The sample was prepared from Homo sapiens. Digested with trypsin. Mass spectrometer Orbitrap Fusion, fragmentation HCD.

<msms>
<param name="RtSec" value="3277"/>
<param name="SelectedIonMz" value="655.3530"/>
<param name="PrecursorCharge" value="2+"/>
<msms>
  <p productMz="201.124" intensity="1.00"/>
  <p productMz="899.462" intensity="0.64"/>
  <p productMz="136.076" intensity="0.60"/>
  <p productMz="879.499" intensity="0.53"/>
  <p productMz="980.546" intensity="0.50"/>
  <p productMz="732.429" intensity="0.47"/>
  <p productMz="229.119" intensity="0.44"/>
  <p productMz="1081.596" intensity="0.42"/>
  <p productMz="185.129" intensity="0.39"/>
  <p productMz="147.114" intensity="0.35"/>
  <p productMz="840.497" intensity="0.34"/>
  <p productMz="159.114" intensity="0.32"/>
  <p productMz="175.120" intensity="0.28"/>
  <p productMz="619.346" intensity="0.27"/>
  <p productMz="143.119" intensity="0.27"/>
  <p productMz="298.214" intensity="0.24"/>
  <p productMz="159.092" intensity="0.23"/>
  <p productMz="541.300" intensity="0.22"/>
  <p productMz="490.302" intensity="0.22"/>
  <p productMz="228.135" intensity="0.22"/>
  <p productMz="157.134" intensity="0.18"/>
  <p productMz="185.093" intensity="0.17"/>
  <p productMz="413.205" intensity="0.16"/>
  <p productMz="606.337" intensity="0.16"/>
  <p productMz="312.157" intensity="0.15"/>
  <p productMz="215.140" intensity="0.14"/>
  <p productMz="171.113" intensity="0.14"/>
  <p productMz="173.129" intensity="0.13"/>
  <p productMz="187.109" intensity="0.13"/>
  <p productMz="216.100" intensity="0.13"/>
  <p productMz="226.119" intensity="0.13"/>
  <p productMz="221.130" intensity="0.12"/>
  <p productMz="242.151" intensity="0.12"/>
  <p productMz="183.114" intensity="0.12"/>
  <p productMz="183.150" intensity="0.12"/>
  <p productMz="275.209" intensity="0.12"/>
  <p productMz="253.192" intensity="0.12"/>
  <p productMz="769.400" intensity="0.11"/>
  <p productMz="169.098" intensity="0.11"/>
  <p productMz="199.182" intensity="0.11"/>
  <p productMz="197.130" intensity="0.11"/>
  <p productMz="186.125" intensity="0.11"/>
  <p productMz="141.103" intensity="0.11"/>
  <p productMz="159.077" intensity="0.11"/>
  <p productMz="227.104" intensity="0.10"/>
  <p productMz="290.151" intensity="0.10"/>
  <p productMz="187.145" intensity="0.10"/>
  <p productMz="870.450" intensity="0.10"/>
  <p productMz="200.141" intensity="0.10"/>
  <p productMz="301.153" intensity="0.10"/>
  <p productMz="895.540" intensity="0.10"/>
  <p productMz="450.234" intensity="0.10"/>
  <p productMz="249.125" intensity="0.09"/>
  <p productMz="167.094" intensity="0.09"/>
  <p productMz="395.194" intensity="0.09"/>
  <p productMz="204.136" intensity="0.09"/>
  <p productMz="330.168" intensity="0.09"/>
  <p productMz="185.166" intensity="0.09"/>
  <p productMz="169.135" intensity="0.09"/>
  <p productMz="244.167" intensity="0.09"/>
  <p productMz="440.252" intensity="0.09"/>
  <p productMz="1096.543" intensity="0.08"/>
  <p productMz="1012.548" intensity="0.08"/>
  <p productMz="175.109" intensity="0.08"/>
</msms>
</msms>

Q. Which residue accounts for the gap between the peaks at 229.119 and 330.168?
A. They sit 101.049 apart, and that matches threonine (T) (residue mass 101.048).

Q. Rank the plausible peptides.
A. DLTTFLESQKK
Confidence in the match: 99%

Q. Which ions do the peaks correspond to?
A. {"y1": 147.114, "a2": 201.124, "b2": 229.119, "y2": 275.209, "b3-H2O": 312.157, "b3": 330.168, "b4-H2O": 413.205, "y7^2": 440.252, "y4": 490.302, "y9^2": 541.300, "y5": 619.346, "y6": 732.429, "y7": 879.499, "y8": 980.546, "y9": 1081.596}

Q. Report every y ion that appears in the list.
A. y1, y2, y4, y5, y6, y7, y8 and y9.

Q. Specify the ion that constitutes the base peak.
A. The peak at m/z 201.124 is assigned to a2, which represents the first 2 residues (DL), charge 1+, minus CO.